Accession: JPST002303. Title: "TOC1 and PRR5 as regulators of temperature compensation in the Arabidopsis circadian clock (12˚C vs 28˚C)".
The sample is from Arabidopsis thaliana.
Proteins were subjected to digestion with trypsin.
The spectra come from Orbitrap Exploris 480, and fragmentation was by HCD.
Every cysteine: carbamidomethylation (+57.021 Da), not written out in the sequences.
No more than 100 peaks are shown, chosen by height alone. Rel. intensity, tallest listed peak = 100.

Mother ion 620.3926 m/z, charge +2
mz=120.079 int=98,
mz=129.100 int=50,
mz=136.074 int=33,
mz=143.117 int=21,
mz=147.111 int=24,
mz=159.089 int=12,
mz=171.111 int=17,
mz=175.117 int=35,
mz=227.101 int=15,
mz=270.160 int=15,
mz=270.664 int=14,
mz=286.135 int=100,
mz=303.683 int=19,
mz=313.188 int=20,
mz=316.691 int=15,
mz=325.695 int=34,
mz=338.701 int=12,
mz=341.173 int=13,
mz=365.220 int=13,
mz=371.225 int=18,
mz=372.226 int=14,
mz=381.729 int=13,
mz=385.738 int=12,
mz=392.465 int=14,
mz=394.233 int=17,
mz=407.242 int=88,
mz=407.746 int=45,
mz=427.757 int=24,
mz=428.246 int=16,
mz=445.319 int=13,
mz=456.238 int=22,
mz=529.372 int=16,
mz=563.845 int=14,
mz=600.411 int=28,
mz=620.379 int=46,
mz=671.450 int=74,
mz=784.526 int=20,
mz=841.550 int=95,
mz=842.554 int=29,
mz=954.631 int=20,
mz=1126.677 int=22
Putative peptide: IGDLGLAAILRK
Reliability: 99%
PTMs: none
Chemical formula: C56H102N16O15
Calculated monoisotopic mass: 1238.7711 Da
Precursor error: -0.3 ppm
Explained intensity: 50%
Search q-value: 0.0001
Residues the ladder does not order: I9-R11
Marked peaks: 147.111 y1, 529.372 y4, 600.411 y5, 671.450 y6, 784.526 y7, 841.550 y8, 954.631 y9, 1126.677 y11, 563.845 y11^2, 171.111 b2, 286.135 b3, 456.238 b5, 129.100 y1-H2O, 143.117 a2, 428.246 a5, 620.379 prec^2, 842.554 y8 M+1